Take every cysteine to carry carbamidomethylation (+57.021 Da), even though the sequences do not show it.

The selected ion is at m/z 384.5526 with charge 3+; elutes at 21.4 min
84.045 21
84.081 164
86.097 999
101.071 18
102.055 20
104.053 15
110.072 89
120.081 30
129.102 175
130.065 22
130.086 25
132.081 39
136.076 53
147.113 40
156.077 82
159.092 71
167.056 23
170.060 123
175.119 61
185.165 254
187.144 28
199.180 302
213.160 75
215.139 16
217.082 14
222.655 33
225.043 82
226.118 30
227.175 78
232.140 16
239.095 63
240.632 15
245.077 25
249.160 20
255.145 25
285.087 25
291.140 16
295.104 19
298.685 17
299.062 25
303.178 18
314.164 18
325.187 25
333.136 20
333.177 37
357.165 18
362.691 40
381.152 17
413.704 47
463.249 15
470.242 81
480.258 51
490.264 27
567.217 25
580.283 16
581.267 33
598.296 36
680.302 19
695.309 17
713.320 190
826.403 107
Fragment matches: [(147.113, "y1 +K"), (333.177, "y3 +GE"), (470.242, "y4 +H"), (598.296, "y5 +Q"), (713.320, "y6 +D"), (357.165, "y6++"), (826.403, "y7 +I"), (413.704, "y7++"), (213.160, "b2 +VL"), (129.102, "y1-H2O"), (130.086, "y1-NH3"), (580.283, "y5-H2O"), (581.267, "y5-NH3"), (291.140, "y5-NH3++"), (695.309, "y6-H2O"), (185.165, "a2"), (199.180, "LL-CO internal"), (227.175, "LL internal"), (381.152, "DQH internal"), (84.045, "Imm-E-H2O"), (84.081, "Imm-K-NH3"), (86.097, "Imm-L/I"), (101.071, "Imm-Q"), (102.055, "Imm-E"), (110.072, "Imm-H")]
Proposed peptide: VLLIDQHGEK
Chance of being right: 0.99
Lower-ranked matches: none close
Intensity explained: 70%
Bond coverage: 7 of 9
Species: Caulobacter vibrioides
Observed mass: 1150.636 Da

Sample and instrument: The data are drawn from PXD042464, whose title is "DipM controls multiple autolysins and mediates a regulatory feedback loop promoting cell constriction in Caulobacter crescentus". The sample analysed here came from Caulobacter vibrioides. Recorded for this sample: strain: NA1000 derivative; material: cells; extract: anti-FLAG co-immunoprecipitation after formaldehyde crosslinking. The sample was digested using trypsin. MS/MS on Q Exactive Plus, fragmentation by HCD.